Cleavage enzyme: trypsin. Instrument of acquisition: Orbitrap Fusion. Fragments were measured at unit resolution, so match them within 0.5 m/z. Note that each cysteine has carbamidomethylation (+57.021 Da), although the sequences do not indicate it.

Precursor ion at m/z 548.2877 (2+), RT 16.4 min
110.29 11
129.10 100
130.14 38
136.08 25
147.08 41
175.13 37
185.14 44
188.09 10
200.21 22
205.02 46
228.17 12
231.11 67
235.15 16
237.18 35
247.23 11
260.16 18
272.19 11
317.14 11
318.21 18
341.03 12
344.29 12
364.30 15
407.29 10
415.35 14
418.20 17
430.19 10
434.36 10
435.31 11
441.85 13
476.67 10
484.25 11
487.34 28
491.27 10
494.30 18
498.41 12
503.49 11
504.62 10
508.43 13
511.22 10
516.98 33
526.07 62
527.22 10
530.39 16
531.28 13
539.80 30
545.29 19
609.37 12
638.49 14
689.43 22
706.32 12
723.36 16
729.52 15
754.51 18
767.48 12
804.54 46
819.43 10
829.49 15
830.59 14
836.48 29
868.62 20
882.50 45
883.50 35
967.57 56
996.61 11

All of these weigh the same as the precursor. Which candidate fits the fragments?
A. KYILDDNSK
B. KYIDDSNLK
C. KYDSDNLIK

Choice C, KYDSDNLIK.

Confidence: almost certain, 99%
Identified fragments: y1-H2O (129.10); Imm-Y (136.08); y1 (147.08); y2 (260.16); b3 (407.29); y8++ (484.25); y4 (487.34); b4 (494.30); b5 (609.37); y6 (689.43); b6-NH3 (706.32); b6 (723.36); y7 (804.54); b7-NH3 (819.43); b7 (836.48); y8 (967.57)